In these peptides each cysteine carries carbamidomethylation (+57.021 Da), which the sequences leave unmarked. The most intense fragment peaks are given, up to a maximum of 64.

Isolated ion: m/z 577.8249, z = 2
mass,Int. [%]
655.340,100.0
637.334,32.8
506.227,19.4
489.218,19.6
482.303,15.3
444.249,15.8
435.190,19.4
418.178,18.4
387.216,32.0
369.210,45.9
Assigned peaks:
444.249  y5+
655.340  y7+
387.216  b4+
637.334  y7-H2O+
369.210  b4-H2O+
482.303  b5-H2O+
Rank 1: TVVSIPNGPSAL - more likely than not, 75%; alternatively another sequence or form - less likely, 25%

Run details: The biological material was derived from Arabidopsis thaliana. Thylakoids pelleted from leaf homogenate; plastoglobules released by sonication and floated on sucrose, lyophilized; SDS-PAGE, lanes cut into 7 or 9 slices, in-gel trypsin digestion; label-free nano-LC-MS/MS on Q Exactive. Conditions of this sample: strain: Col-0; time: 2.5 weeks growth; medium: soil, 16 hour photoperiod. The peptides result from digestion with trypsin. The measurements were made on Q Exactive.